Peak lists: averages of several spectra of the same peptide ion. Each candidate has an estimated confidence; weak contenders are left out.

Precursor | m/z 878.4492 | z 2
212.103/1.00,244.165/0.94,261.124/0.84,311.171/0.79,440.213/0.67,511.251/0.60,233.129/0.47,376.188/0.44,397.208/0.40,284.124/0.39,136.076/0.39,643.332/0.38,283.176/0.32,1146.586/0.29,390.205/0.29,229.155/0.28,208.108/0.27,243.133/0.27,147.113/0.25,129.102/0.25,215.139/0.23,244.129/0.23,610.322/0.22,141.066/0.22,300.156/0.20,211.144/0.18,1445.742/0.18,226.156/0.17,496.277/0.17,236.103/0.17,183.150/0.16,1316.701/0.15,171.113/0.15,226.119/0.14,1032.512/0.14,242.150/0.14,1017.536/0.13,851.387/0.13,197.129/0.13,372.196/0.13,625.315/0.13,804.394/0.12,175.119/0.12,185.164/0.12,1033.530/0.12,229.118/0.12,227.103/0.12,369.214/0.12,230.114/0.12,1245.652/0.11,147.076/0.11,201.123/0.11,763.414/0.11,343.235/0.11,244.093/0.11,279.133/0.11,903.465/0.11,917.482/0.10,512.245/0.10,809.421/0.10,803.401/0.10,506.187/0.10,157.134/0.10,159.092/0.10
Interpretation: (carb)-PAVEAVENGDIQFVPK, probability 99%
PTMs: carbamylation on the N-terminus | Chemical formula: C78H122N20O26 | Calculated monoisotopic mass: 1754.8839 Da | Matched intensity: 43% | Cleavages seen: 10 of 15 | Protein: Valine--tRNA ligase (valS, P07118) | Taxon: Escherichia coli | Order not shown by the fragments: N8-F13
Fragment assignments: {"y1-H2O+": 129.102, "b1+": 141.066, "y1+": 147.113, "b2+": 212.103, "y2-H2O+": 226.156, "y2+": 244.165, "a3+": 283.176, "internal-AVE": 300.156, "b3+": 311.171, "y3+": 343.235, "b4+": 440.213, "b5+": 511.251, "b6+": 610.322, "y9+": 1017.536, "y10+": 1146.586, "y11+": 1245.652, "y12+": 1316.701, "y13+": 1445.742}

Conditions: Species: Escherichia coli. Peptides were fragmented with HCD.